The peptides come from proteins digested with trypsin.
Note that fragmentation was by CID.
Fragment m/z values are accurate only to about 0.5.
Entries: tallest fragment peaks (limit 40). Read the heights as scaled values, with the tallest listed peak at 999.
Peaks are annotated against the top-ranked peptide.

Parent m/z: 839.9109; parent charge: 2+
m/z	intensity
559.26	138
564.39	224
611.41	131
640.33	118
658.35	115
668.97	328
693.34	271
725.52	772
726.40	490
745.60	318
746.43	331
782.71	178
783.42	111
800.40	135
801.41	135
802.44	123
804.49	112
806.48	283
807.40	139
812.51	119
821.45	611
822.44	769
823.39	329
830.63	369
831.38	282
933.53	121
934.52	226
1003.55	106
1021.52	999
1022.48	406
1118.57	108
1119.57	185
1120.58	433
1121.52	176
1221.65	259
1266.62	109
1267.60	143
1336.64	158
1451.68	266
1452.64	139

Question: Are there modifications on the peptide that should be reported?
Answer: None to report.

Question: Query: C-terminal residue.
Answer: Residue: lysine (K).

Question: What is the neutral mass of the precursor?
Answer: 1677.807 Da, found by subtracting 1.00728 from the m/z and multiplying the difference by 2.

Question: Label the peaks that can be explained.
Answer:
m/z 559.26: b5+
m/z 564.39: y5+
m/z 611.41: y11++
m/z 640.33: b6-H2O+
m/z 658.35: b6+
m/z 668.97: y12++
m/z 693.34: y6+
m/z 806.48: y7+
m/z 807.40: y7+ isotope
m/z 830.63: parent-H2O++
m/z 934.52: y8+
m/z 1003.55: y9-H2O+
m/z 1021.52: y9+
m/z 1022.48: y9+ isotope
m/z 1120.58: y10+
m/z 1121.52: y10+ isotope
m/z 1221.65: y11+
m/z 1336.64: y12+
m/z 1451.68: y13+
m/z 1452.64: y13+ isotope

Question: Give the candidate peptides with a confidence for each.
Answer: NLDDTVSQLESDSKK
How sure: 0.99